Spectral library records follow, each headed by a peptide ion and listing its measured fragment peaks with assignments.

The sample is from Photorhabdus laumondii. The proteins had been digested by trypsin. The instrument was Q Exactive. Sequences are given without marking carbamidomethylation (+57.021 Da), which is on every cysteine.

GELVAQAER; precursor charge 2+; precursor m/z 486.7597
786.447 -- 0.12 "y7",
746.372 -- 0.04,
730.405 -- 0.06,
687.379 -- 0.57,
617.329 -- 0.05,
574.295 -- 1.00 "y5",
539.256 -- 0.01,
503.258 -- 0.59 "y4",
470.263 -- 0.08 "b5",
456.245 -- 0.01,
452.249 -- 0.01 "b5-H2O",
442.270 -- 0.05 "a5",
425.241 -- 0.01,
424.258 -- 0.01,
404.189 -- 0.58,
399.225 -- 0.06 "b4",
387.163 -- 0.05,
371.232 -- 0.03 "a4",
371.193 -- 0.06,
357.177 -- 0.10,
347.168 -- 0.14,
340.188 -- 0.01,
330.140 -- 0.01,
329.188 -- 0.01,
329.156 -- 0.03,
326.172 -- 0.01,
312.157 -- 0.04,
300.155 -- 0.01 "b3",
286.140 -- 0.66,
284.197 -- 0.07 "int LVA",
258.145 -- 0.11,
258.108 -- 0.06,
242.150 -- 0.09,
241.119 -- 0.03,
239.176 -- 0.01,
232.141 -- 0.54,
229.119 -- 0.02,
228.135 -- 0.01,
215.115 -- 0.03,
213.160 -- 0.13 "int LV",
213.088 -- 0.01,
187.072 -- 0.81 "b2",
185.165 -- 0.16 "int LV-CO",
185.129 -- 0.09,
175.119 -- 0.08 "y1",
171.113 -- 0.02 "int VA",
159.077 -- 0.19 "a2",
158.093 -- 0.02 "y1-NH3",
157.134 -- 0.05,
147.113 -- 0.01,
143.118 -- 0.03 "int VA-CO",
141.066 -- 0.07,
131.118 -- 0.06,
129.066 -- 0.01,
117.102 -- 0.02,
102.056 -- 0.03 "imm. E",
86.097 -- 0.31 "imm. L/I",
86.092 -- 0.01,
72.082 -- 0.79 "imm. V",
70.066 -- 0.01
Posterior probability: 0.99

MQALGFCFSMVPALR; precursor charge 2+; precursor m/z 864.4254
1468.747 -- 0.37 "y13",
1404.717 -- 0.05,
1397.711 -- 0.32 "y12",
1284.626 -- 1.00 "y11",
1227.605 -- 0.31 "y10",
1200.694 -- 0.05,
1080.535 -- 0.58 "y9",
1073.583 -- 0.07,
1060.591 -- 0.04,
942.545 -- 0.09,
920.504 -- 0.34 "y8",
829.460 -- 0.14,
789.901 -- 0.03 "y14-H2O++",
773.435 -- 0.33 "y7",
758.419 -- 0.11,
703.372 -- 0.03,
702.859 -- 0.04,
696.426 -- 0.03,
694.364 -- 0.03,
693.855 -- 0.03,
687.387 -- 0.08,
686.406 -- 0.13 "y6",
648.320 -- 0.03 "b6",
620.327 -- 0.03 "a6",
594.375 -- 0.09,
574.297 -- 0.06,
555.363 -- 0.15 "y5",
535.230 -- 0.03,
529.302 -- 0.04,
500.251 -- 0.05,
459.270 -- 0.07,
456.294 -- 0.84 "y4",
444.227 -- 0.06 "b4",
439.268 -- 0.08 "y4-NH3",
433.191 -- 0.03,
416.234 -- 0.07 "a4",
388.166 -- 0.05,
365.129 -- 0.03 "int GFC",
361.224 -- 0.04,
353.183 -- 0.06,
341.183 -- 0.03,
331.144 -- 0.96 "b3",
325.187 -- 0.03,
314.116 -- 0.06 "b3-NH3",
313.187 -- 0.06 "int QAL",
308.107 -- 0.03 "int FC",
260.107 -- 0.74 "b2",
245.132 -- 0.03,
243.080 -- 0.12 "b2-NH3",
242.150 -- 0.07 "int ALG",
232.112 -- 0.03 "a2",
217.138 -- 0.05,
215.139 -- 0.03,
200.103 -- 0.07 "int QA",
197.129 -- 0.03 "int VP",
185.129 -- 0.06 "int AL",
175.119 -- 0.20 "y1",
157.134 -- 0.04 "int AL-CO",
149.075 -- 0.19,
147.113 -- 0.03,
136.076 -- 0.07,
129.103 -- 0.04,
120.081 -- 0.12 "imm. F",
120.060 -- 0.03
Posterior probability: 0.99

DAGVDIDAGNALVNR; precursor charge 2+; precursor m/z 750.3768
1313.685 -- 0.04 "y13",
1256.651 -- 0.03 "y12",
1157.592 -- 0.98 "y11",
1140.564 -- 0.04 "y11-NH3",
1139.591 -- 0.03 "y11-H2O",
1042.566 -- 0.32 "y10",
1025.532 -- 0.01 "y10-NH3",
929.480 -- 1.00 "y9",
912.455 -- 0.05 "y9-NH3",
911.469 -- 0.02 "y9-H2O",
814.454 -- 0.51 "y8",
797.424 -- 0.02 "y8-NH3",
743.416 -- 0.42 "y7",
739.332 -- 0.01 "b8-H2O",
726.390 -- 0.02 "y7-NH3",
686.397 -- 0.09 "y6",
668.287 -- 0.01 "b7-H2O",
572.352 -- 0.09 "y5",
571.271 -- 0.06 "b6",
553.266 -- 0.03 "b6-H2O",
543.280 -- 0.05 "a6",
526.251 -- 0.03,
501.314 -- 0.10 "y4",
500.237 -- 0.02,
482.225 -- 0.02,
472.200 -- 0.04,
458.189 -- 0.28 "b5",
456.247 -- 0.02,
444.211 -- 0.02,
443.215 -- 0.02 "int VDID",
440.178 -- 0.07 "b5-H2O",
430.195 -- 0.02 "a5",
429.172 -- 0.02,
428.250 -- 0.02,
412.186 -- 0.04,
411.225 -- 0.03,
388.231 -- 0.15 "y3",
371.205 -- 0.02 "y3-NH3",
359.119 -- 0.04,
357.214 -- 0.03,
353.146 -- 0.02,
344.143 -- 0.06 "int DID",
343.162 -- 0.24 "b4",
341.110 -- 0.02,
325.152 -- 0.02 "b4-H2O",
315.167 -- 0.26 "a4",
312.157 -- 0.02,
298.141 -- 0.02,
297.157 -- 0.04,
289.162 -- 0.18 "y2",
272.124 -- 0.23 "int GVD",
256.130 -- 0.02,
244.093 -- 0.94 "b3",
229.118 -- 0.05 "int DI",
228.136 -- 0.03 "int AGV",
215.102 -- 0.03 "int VD",
201.124 -- 0.08 "int DI-CO",
199.072 -- 0.04,
187.072 -- 0.32 "b2",
175.119 -- 0.10 "y1",
159.077 -- 0.14 "a2",
157.098 -- 0.06 "int GV",
136.076 -- 0.02,
129.103 -- 0.18 "int GV-CO"
Posterior probability: 0.99